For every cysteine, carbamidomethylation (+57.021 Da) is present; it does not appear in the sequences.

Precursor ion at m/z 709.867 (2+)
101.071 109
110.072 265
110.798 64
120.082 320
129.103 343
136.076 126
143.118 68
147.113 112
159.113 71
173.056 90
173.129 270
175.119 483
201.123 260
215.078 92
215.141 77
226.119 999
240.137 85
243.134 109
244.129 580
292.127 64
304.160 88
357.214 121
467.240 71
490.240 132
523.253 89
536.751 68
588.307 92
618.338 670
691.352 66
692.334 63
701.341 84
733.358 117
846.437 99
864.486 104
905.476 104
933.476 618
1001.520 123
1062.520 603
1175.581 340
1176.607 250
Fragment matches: 175.12 (y1), 304.16 (y2), 490.24 (y3), 618.34 (y4), 733.36 (y5), 846.44 (y6), 933.48 (y7), 467.24 (y7 2+), 1062.52 (y8), 588.31 (y9 2+), 244.13 (b2), 357.21 (b3), 523.25 (y8-NH3 2+), 226.12 (b2-H2O), 173.13 (int(SL-CO)), 201.12 (int(SL)), 215.14 (int(LE-CO)), 243.13 (int(LE))
Likeliest peptide: (+43.01)-SILESLDKWER
Match confidence: confident
Matched intensity: 65% | Backbone bonds with an ion: 9 of 10 | Protein match: cAMP-dependent protein kinase type I-alpha regulatory subunit (PRKAR1A, P10644) | Observed mass: 1417.719 Da | Order not shown by the fragments: S1-I2

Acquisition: organism=Homo sapiens. Conditions of this sample: material: lung tissue; clinical group: adjacent non-tumor lung; method: label-free LC-MS/MS, Q Exactive, basic reversed-phase fractionation; fraction: bRPLC fraction 11. Frag. method: HCD.